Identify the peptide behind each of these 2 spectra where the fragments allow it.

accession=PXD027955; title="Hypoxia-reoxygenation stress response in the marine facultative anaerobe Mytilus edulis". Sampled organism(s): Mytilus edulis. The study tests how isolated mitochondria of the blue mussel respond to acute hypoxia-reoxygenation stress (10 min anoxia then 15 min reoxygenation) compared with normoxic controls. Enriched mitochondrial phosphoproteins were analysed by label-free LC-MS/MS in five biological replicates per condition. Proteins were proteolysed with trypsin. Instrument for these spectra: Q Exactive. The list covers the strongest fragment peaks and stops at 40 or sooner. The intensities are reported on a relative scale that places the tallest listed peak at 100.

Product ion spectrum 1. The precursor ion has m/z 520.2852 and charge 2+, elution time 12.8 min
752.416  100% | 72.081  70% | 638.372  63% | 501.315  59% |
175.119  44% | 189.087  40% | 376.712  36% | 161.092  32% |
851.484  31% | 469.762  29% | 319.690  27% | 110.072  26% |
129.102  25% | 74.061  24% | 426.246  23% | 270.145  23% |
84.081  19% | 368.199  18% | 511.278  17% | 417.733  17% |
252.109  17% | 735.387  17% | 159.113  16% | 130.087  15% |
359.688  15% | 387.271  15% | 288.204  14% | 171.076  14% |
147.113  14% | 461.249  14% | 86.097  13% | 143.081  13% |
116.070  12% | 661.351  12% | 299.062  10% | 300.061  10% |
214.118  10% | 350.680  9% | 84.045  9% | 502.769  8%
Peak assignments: 175.12 y1 +R, 288.20 y2 +I, 387.27 y3 +V, 501.32 y4 +N, 638.37 y5 +H, 319.69 y5(2+), 752.42 y6 +N, 376.71 y6(2+), 851.48 y7 +V, 426.25 y7(2+), 469.76 y8(2+) +S, 189.09 b2 +TS, 735.39 y6-NH3, 368.20 y6-NH3(2+), 417.73 y7-NH3(2+), 461.25 y8-NH3(2+), 171.08 b2-H2O, 270.15 b3-H2O, 74.06 a1, 161.09 a2, 511.28 prec-H2O(2+), 214.12 internal VN, 252.11 internal NH, 72.08 Imm-V, 86.10 Imm-L/I, 110.07 Imm-H
Best candidate: TSVNHNVIR [75%]

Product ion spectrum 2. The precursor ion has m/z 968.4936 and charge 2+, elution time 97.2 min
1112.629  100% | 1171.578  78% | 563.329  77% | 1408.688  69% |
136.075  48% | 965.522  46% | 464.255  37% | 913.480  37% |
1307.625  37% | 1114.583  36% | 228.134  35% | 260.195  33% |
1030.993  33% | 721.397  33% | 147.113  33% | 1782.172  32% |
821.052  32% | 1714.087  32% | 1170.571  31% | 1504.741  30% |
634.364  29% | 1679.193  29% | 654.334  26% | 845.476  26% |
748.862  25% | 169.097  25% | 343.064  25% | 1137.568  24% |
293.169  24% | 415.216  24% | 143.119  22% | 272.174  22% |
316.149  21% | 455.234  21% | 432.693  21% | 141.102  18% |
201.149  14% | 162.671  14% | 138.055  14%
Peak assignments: 147.11 y1 +K, 260.20 y2 +L, 1170.57 y10, 1307.63 y11 +H, 654.33 y11(2+), 1408.69 y12 +T, 316.15 b3 +LSD, 415.22 b4 +V, 1171.58 b10, 1504.74 b13 +YGL, 136.08 Imm-Y
Best candidate: LSDVLTHYQNYGLN[+0.9840]GLK [65%] or LSDVLTHYQN[+0.9840]YGLNGLK [5%]